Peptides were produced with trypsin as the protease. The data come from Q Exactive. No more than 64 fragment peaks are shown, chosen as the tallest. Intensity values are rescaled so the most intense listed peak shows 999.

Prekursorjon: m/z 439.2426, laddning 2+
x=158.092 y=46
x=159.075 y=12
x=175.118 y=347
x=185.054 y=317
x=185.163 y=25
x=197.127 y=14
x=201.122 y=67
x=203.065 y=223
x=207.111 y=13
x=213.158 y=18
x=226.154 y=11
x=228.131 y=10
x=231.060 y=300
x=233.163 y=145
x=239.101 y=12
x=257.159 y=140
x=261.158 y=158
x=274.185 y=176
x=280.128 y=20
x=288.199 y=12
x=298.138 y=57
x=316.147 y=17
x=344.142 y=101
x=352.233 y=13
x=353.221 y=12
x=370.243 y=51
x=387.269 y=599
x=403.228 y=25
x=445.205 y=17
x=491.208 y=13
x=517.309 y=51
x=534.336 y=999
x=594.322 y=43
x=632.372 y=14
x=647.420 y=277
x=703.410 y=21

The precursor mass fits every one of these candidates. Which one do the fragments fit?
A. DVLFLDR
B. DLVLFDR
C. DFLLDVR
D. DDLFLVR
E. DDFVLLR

Option D, DDLFLVR. The b and y ion matches total 2 for A, 1 for B, 2 for C, 8 for D and 4 for E.

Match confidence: high, 95%
Ions assigned:
158.092: y1-NH3
175.118: y1
185.163: internal-LV-CO
203.065: a2
213.158: internal-LV
231.060: b2
233.163: internal-LF-CO
257.159: y2-NH3
261.158: internal-LF
274.185: y2
316.147: a3
344.142: b3
370.243: y3-NH3
387.269: y3
491.208: b4
517.309: y4-NH3
534.336: y4
647.420: y5